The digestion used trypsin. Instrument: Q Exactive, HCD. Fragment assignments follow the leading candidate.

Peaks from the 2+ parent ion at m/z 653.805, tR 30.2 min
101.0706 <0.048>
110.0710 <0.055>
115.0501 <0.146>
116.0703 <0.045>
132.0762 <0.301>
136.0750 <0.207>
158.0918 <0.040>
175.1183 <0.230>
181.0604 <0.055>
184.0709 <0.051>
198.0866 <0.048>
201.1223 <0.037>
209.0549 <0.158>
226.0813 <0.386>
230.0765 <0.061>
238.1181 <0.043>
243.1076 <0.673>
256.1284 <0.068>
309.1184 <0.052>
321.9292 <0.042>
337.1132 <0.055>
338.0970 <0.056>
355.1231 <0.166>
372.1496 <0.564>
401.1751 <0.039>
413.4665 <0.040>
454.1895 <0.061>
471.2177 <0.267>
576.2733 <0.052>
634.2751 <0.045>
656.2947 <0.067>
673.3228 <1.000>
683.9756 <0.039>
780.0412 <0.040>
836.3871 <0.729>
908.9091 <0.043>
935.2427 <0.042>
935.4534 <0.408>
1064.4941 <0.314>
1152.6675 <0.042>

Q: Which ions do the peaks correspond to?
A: y1 +R (175.1183); y5 (576.2733); y6 +P (673.3228); y7 +Y (836.3871); y8 +V (935.4534); y9 +E (1064.4941); b2 +NQ (243.1076); b3 +E (372.1496); b4 +V (471.2177); b5 +Y (634.2751); y1-NH3 (158.0918); y3-NH3 (401.1751); y6-NH3 (656.2947); b2-NH3 (226.0813); b3-NH3 (355.1231); b4-NH3 (454.1895); internal-PGT-H2O (238.1181); internal-PGT (256.1284); imm. Q (101.0706); imm. Y (136.0750)

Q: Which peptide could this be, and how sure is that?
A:
1. NQEVYPGTNER | 99%

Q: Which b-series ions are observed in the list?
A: b2, b3, b4 and b5.

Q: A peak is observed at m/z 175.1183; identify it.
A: That's y1 at m/z 175.1183, in other words the last residue (R), charge 1+.

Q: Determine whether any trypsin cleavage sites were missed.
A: No, none.

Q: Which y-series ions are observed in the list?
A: y1, y5, y6, y7, y8 and y9.